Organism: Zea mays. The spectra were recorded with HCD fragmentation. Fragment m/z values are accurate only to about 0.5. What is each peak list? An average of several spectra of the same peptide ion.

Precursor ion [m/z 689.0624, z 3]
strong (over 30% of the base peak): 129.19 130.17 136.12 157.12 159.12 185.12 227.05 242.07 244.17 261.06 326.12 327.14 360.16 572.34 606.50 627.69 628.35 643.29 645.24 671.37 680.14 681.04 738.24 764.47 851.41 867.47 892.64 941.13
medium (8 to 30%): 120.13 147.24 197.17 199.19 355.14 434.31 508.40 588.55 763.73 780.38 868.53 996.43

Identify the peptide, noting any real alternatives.
IAPGSLPSSMKEPVVLVVNK
Reliability: firm, 99%

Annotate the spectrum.
147.24	y1
157.12	a2
185.12	b2
261.06	y2
360.16	y3
434.31	y8(2+)
572.34	y5
628.35	y11(2+)
671.37	y6
763.73	y14(2+)
867.47	y8
868.53	y8 M+1
892.64	y17(2+)
941.13	y18(2+)
996.43	y9

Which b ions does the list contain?
b2.

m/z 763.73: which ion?
You are looking at y14(2+) at m/z 763.73, which corresponds to the last 14 residues (PSSMKEPVVLVVNK), charge 2+.